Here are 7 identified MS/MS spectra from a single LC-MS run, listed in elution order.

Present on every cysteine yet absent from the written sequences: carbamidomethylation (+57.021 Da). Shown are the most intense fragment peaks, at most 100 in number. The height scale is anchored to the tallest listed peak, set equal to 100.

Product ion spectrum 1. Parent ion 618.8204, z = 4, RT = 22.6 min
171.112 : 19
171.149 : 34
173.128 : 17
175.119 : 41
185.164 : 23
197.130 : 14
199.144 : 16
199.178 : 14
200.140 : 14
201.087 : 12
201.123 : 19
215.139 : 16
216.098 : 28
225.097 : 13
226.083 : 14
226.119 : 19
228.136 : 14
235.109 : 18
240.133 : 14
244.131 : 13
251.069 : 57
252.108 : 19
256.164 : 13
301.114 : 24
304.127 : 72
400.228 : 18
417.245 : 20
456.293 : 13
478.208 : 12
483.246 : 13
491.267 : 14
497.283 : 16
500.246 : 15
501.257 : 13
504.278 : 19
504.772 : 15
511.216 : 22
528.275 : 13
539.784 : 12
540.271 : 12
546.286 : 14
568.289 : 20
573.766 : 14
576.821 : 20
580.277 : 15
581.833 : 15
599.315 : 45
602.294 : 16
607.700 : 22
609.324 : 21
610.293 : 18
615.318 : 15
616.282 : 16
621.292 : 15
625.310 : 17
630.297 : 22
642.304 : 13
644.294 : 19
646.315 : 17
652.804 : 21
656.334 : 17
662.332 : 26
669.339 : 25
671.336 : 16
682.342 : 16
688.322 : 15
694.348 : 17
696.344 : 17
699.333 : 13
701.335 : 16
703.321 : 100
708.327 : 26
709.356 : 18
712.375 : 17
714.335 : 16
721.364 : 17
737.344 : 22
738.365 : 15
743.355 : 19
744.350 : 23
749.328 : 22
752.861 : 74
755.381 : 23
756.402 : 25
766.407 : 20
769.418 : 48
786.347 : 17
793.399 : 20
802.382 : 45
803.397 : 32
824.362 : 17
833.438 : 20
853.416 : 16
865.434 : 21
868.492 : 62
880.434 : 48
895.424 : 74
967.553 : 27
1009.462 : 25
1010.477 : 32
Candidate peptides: {"AKN[+0.9840]GQVIGVVVTASHNPEHDNGVK via the M+1 peak": "85%"}
Monoisotopic mass: 2470.2564 Da
Protein: Phosphoacetylglucosamine mutase (PMEA_00010693, A0AAU9VSI4)
Residues: 55-78
Measured neutral mass: 2471.252 Da (M+1 peak)
Fragment assignments: 703.321 (y13^2), 895.424 (y8), 752.861 (y14^2), 868.492 (b9), 880.434 (y17^2), 769.418 (b8), 599.315 (b6), 802.382 (y15^2), 967.553 (b10), 1009.462 (y9), 669.339 (y6), 301.114 (internal N[+0.9840]GQ), 744.350 (y14-NH3^2), 652.804 (y12^2), 417.245 (y4), 793.399 (y15-H2O^2), 568.289 (y16^3), 644.294 (y12-NH3^2), 500.246 (b5), 200.140 (b2), 573.766 (y10^2), 256.164 (internal GVV)

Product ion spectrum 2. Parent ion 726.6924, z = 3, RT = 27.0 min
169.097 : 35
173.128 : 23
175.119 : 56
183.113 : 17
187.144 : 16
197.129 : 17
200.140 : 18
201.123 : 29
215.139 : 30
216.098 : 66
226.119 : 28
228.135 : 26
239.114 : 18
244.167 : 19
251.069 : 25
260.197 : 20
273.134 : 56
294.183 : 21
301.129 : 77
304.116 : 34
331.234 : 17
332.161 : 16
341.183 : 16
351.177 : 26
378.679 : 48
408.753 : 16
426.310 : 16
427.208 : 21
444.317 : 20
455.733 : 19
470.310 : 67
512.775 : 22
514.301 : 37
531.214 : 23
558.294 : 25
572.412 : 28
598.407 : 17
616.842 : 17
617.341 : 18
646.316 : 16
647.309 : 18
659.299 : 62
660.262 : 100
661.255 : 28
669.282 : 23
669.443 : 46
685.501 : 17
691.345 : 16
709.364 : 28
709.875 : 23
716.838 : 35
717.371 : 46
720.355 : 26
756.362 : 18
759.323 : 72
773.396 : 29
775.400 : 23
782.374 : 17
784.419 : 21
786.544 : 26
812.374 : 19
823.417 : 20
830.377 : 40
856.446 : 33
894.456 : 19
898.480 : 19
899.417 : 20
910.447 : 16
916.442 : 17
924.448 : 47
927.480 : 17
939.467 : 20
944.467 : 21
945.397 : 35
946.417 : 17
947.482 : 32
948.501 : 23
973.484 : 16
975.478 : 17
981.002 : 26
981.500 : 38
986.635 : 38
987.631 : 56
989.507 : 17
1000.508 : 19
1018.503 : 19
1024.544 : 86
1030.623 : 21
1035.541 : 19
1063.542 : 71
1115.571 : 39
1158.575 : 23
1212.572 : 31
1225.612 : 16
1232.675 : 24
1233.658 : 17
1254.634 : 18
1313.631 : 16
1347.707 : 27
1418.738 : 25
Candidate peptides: {"HYTEEVADSDDETIKLAIK via the M+1 peak": "99%"}
Monoisotopic mass: 2176.0536 Da
Protein: Proteasome subunit alpha type (pdam_00017380, A0A3M6UKC8)
Residues: 178-196
Measured neutral mass: 2177.055 Da (M+1 peak)
Fragment assignments: 660.262 (b5), 301.129 (b2), 759.323 (b6), 273.134 (a2), 830.377 (b7), 945.397 (b8), 572.412 (y5), 1347.707 (y12), 786.544 (y7), 720.355 (precursor-H2O^3), 1418.738 (y13), 1232.675 (y11), 709.875 (y13^2), 531.214 (b4), 1030.623 (y9), 444.317 (y4), 260.197 (y2), 617.341 (y11^2 13C), 331.234 (y3), 616.842 (y11^2), 685.501 (y6), 426.310 (y4-H2O)

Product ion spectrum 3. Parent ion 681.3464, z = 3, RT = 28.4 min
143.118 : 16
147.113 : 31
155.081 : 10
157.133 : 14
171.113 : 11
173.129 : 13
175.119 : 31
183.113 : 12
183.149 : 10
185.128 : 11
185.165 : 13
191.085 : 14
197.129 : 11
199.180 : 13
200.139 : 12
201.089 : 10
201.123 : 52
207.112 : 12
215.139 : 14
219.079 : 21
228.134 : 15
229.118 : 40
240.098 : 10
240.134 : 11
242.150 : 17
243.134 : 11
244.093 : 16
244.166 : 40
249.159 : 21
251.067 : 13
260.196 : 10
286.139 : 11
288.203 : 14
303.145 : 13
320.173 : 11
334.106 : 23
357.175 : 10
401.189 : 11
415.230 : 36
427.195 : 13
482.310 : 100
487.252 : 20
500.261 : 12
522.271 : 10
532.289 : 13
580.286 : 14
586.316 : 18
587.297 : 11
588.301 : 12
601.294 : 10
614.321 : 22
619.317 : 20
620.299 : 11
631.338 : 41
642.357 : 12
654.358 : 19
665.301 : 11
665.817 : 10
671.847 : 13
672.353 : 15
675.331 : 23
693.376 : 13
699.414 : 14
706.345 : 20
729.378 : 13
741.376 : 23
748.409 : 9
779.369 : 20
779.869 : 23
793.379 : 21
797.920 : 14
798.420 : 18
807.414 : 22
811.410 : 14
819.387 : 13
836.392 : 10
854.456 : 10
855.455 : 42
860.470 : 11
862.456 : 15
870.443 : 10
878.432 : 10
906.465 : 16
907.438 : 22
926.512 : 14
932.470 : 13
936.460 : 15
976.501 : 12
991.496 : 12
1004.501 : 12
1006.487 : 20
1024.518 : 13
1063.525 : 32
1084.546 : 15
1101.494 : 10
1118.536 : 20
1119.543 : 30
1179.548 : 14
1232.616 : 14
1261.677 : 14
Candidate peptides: {"M[+15.9949]ADLLGYPTHASHITELR via the M+1 peak": "99%"}
Monoisotopic mass: 2040.0099 Da
Measured neutral mass: 2041.017 Da (M+1 peak)
Fragment assignments: 855.455 (y7), 631.338 (y11^2), 175.119 (y1), 741.376 (y13^2), 334.106 (b3), 675.331 (precursor-NH3^3), 219.079 (b2), 798.420 (y14^2 13C), 926.512 (y8), 288.203 (y2), 1261.677 (y11), 191.085 (a2), 797.920 (y14^2), 532.289 (y9^2), 854.456 (y15^2), 155.081 (b2-CH4SO)

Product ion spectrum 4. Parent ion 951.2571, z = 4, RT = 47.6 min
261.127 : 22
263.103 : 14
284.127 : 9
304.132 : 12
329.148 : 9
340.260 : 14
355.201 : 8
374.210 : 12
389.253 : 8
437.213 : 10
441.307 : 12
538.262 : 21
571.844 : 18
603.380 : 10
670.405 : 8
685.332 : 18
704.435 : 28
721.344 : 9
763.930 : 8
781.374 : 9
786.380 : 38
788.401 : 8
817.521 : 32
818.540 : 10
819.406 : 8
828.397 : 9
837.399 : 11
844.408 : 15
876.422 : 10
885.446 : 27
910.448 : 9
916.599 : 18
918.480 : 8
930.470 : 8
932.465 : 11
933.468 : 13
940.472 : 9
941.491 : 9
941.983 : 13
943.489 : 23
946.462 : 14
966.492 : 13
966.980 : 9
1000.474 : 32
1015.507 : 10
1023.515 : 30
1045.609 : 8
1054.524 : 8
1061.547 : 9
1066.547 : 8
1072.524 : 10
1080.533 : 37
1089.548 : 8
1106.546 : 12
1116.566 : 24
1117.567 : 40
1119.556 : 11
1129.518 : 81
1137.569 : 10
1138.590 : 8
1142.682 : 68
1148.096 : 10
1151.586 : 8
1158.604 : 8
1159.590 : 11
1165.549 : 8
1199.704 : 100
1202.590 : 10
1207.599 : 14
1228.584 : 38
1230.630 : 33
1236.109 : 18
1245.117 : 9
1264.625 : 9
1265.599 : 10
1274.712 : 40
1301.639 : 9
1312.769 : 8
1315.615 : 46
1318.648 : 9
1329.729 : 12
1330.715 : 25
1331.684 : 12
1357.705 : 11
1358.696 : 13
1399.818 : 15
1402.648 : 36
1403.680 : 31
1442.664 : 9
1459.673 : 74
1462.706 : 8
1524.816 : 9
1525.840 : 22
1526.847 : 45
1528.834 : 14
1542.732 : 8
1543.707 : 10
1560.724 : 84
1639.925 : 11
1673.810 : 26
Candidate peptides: {"GSTKQDQVVYTGPVKDDINNLESIGPEVITTLTIR via the M+1 peak": "99%"}
Monoisotopic mass: 3799.9844 Da
Measured neutral mass: 3800.999 Da (M+1 peak)
Fragment assignments: 1199.704 (y11), 1142.682 (y10), 1080.533 (b20^2), 817.521 (y7), 1023.515 (b19^2), 704.435 (y6), 943.489 (b9), 1236.109 (b23-H2O^2), 571.844 (y10^2), 916.599 (y8), 1399.818 (y13), 844.408 (b8), 1207.599 (b11), 1528.834 (y14), 966.492 (b18^2), 374.210 (b4), 1106.546 (b10), 603.380 (y5), 1245.117 (b23^2), 284.127 (internal GPE), 1301.639 (b24^2), 1264.625 (b12), 1045.609 (y9), 355.201 (internal TGPV), 389.253 (y3), 1312.769 (y12)

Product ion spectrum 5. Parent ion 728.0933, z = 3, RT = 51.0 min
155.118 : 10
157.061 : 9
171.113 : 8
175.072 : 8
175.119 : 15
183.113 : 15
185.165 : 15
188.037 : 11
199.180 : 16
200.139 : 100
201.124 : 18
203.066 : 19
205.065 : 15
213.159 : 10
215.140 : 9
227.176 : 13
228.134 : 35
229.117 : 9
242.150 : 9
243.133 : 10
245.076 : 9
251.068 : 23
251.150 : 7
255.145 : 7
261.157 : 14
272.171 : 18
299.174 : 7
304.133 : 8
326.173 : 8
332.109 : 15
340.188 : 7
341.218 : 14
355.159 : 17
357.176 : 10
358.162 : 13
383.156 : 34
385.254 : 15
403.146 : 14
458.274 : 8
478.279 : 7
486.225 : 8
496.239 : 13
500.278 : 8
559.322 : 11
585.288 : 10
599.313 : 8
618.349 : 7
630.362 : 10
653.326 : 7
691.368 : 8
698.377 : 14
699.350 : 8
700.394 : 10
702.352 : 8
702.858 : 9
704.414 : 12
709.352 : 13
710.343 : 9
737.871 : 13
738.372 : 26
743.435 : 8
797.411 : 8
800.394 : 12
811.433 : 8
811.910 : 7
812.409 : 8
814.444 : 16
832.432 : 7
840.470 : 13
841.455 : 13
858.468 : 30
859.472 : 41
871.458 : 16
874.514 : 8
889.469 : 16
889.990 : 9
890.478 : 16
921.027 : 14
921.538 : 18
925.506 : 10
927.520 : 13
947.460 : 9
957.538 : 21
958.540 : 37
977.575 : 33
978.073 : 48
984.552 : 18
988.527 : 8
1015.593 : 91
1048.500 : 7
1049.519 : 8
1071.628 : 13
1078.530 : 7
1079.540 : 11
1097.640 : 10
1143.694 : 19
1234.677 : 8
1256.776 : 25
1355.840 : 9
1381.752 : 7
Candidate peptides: {"NILEDLQVLKPTIFVSVPR via the M+1 peak": "99%"}
Monoisotopic mass: 2180.2569 Da
Protein: Long-chain-fatty-acid--CoA ligase (PMEA_00019768, A0AAU9X9H5)
Residues: 339-357
Measured neutral mass: 2181.258 Da (M+1 peak)
Fragment assignments: 200.139 (a2), 1015.593 (y9), 978.073 (y17^2 13C), 228.134 (b2), 977.575 (y17^2), 1256.776 (y11), 1143.694 (y10), 272.171 (y2), 175.119 (y1), 698.377 (b6), 341.218 (b3), 921.027 (y16^2), 358.162 (internal LED), 704.414 (y6), 925.506 (b8), 357.176 (internal DLQ), 585.288 (b5), 1355.840 (y12), 458.274 (y4), 255.145 (y2-NH3)

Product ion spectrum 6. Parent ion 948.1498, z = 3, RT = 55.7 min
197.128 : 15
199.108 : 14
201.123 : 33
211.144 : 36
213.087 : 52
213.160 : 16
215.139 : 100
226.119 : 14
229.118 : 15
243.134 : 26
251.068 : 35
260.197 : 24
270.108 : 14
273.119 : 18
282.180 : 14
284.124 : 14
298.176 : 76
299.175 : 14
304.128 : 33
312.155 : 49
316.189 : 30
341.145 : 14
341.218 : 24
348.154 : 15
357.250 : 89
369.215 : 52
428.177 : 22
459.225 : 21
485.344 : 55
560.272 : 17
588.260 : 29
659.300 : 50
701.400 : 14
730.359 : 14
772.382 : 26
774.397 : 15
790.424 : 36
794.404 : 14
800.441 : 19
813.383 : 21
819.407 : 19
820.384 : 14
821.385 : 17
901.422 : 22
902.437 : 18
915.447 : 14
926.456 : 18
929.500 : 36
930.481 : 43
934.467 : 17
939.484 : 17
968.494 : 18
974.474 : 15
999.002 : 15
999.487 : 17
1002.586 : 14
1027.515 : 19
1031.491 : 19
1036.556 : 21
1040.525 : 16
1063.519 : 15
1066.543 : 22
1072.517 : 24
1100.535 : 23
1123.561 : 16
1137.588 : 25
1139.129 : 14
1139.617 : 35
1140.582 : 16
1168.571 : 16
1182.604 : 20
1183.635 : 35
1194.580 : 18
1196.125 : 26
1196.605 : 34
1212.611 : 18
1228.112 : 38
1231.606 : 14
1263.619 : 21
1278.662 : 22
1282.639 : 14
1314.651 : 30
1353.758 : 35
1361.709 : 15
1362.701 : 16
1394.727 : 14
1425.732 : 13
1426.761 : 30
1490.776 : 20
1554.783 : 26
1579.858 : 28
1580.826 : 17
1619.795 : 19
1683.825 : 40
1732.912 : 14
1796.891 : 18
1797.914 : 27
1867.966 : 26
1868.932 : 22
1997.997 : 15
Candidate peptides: {"TLTAPDVFEALEEM[+15.9949]EFEQFIKPLK via the M+1 peak": "99%"}
Monoisotopic mass: 2840.4194 Da
Protein: DNA polymerase epsilon subunit 3 (PMEA_00020270, A0AAU9XB90)
Residues: 63-86
Measured neutral mass: 2841.428 Da (M+1 peak)
Fragment assignments: 215.139 (b2), 357.250 (y3), 298.176 (b3-H2O), 485.344 (y4), 369.215 (b4-H2O), 659.300 (internal PDVFEA), 312.155 (internal PDV), 1683.825 (y13), 1228.112 (y20^2), 316.189 (b3), 588.260 (internal PDVFE), 1554.783 (y12), 1867.966 (y15), 1072.517 (y17^2), 260.197 (y2), 1263.619 (y21^2), 459.225 (internal PDVF), 1490.776 (y12-CH4SO), 1027.515 (b10-H2O), 1796.891 (y14), 934.467 (y15^2), 1140.582 (b11-H2O), 1361.709 (y23-H2O^2), 197.128 (b2-H2O), 1063.519 (y17-H2O^2), 999.002 (y16^2), 348.154 (internal FEA), 974.474 (b9), 1002.586 (y8), 284.124 (internal APD), 1282.639 (b22-H2O^2), 1732.912 (y14-CH4SO), 1425.732 (y11)

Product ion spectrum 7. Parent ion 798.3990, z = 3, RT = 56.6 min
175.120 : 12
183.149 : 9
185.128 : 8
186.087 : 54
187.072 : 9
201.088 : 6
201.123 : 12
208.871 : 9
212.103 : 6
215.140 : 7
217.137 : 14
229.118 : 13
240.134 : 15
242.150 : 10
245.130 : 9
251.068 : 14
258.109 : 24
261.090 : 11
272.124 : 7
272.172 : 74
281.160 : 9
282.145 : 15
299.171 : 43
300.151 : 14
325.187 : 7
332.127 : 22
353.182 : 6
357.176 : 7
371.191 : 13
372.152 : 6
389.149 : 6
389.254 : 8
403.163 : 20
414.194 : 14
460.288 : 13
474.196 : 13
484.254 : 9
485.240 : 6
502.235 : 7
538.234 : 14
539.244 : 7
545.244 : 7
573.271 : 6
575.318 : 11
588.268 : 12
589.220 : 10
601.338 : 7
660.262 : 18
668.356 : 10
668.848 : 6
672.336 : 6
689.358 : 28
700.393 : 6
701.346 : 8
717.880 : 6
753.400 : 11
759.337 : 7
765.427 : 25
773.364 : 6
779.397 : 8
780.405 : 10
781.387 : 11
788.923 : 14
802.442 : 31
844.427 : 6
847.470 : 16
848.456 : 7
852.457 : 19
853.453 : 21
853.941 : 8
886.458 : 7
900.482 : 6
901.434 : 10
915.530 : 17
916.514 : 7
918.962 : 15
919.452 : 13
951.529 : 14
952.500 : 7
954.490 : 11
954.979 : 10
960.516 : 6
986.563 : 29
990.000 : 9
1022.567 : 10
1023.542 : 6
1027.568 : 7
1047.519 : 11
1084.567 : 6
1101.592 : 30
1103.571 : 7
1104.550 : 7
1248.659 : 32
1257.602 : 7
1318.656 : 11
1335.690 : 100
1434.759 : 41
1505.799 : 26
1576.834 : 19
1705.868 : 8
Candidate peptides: {"NALDAAMEAAVSFDALLNDANKK via the M+1 peak": "99%"}
Monoisotopic mass: 2391.1740 Da
Measured neutral mass: 2392.175 Da (M+1 peak)
Fragment assignments: 1335.690 (y12), 186.087 (b2), 299.171 (b3), 1434.759 (y13), 1248.659 (y11), 802.442 (y7), 1101.592 (y10), 986.563 (y9), 689.358 (y6), 1505.799 (y14), 258.109 (internal DAA), 332.127 (internal AME), 853.453 (y16^2), 403.163 (internal AAME), 1576.834 (y15), 915.530 (y8), 282.145 (b3-NH3), 918.962 (y17^2), 414.194 (b4), 788.923 (y15^2), 460.288 (y4), 371.191 (internal ALDA), 229.118 (internal LD), 201.123 (internal LD-CO), 261.090 (internal ME), 753.400 (y14^2), 575.318 (y5), 1318.656 (y12-NH3), 1047.519 (y20^2), 954.490 (y18^2), 780.405 (y15-NH3^2), 242.150 (internal AAV), 668.356 (y12^2), 187.072 (internal DA), 990.000 (y19^2), 281.160 (b3-H2O), 1705.868 (y16), 185.128 (internal AL), 389.254 (y3), 272.124 (internal EAA), 539.244 (b6-NH3), 717.880 (y13^2), 201.088 (internal EA), 389.149 (internal DAAM), 672.336 (y6-NH3), 1084.567 (y10-NH3), 485.240 (b5), 844.427 (y16-H2O^2)

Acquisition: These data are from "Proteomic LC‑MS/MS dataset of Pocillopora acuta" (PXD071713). The sample comes from Pocillopora acuta. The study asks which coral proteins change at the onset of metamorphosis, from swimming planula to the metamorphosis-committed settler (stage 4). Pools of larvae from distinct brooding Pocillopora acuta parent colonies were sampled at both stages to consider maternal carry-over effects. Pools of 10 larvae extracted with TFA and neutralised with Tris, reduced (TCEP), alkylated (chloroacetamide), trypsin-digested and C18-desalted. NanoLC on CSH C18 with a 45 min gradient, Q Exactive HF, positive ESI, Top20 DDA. enzyme=trypsin. Precursors were fragmented using HCD; instrument: Q Exactive HF.